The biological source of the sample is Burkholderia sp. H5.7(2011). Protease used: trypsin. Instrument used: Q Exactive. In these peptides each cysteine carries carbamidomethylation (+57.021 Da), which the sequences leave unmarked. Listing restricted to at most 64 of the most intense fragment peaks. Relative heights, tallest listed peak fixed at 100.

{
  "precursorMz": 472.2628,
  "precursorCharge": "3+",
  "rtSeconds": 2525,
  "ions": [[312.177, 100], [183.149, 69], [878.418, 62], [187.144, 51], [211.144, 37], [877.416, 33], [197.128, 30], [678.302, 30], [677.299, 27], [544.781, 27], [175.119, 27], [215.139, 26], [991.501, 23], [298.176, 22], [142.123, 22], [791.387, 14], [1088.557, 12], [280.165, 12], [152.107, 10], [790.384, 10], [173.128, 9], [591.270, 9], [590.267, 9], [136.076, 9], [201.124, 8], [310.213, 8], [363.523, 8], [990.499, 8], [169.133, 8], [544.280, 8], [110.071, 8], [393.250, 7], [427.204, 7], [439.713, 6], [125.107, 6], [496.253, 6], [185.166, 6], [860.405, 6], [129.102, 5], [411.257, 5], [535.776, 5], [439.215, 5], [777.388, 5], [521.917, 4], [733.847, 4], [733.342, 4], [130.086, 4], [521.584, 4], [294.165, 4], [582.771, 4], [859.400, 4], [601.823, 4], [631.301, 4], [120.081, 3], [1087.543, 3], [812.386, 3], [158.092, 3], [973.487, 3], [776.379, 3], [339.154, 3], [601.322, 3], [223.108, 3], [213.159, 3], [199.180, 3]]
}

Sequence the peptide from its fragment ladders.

From precursor m/z 472.2628 and charge 3+, the neutral mass comes to 1413.767 Da.

y series, reading in from the C-terminus, initial value water plus a proton (19.018):
y1 175.119: +156.101 = R
y2 312.177: +137.058 = H
y3 427.204: +115.027 = D
y4 590.267: +163.063 = Y
y5 677.299: +87.032 = S
y6 790.384: +113.085 = L/I
y7 877.416: +87.032 = S
y8 990.499: +113.083 = L/I
y9 1087.543: +97.044 = P
Whole peptide (MH+) minus the last y ion: 327.23 = a gap, left open

Combined: [gap 327.23]PLSLSYDHR. These steps give only the mass of each gap. L stands for leucine or isoleucine, which have the same mass.

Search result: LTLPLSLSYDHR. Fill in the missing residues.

Gap 327.23 -> LTL (327.216)
Peptide mass: 1413.762 Da (calculated).

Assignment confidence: firm
Peak annotations: 110.071 -> immonium H; 136.076 -> immonium Y; 158.092 -> y1-NH3; 173.128 -> int. LS-CO; 175.119 -> y1; 183.149 -> int. LP-CO; 187.144 -> a2; 197.128 -> b2-H2O; 201.124 -> int. LS; 211.144 -> int. LP; 215.139 -> b2; 280.165 -> int. PLS-H2O; 294.165 -> y2-H2O; 298.176 -> int. PLS; 310.213 -> b3-H2O; 312.177 -> y2; 339.154 -> y5^2+; 411.257 -> int. LPLS; 427.204 -> y3; 439.215 -> y7^2+; 544.280 -> y9^2+; 590.267 -> y4; 677.299 -> y5; 790.384 -> y6; 859.400 -> y7-H2O; 877.416 -> y7; 990.499 -> y8; 1087.543 -> y9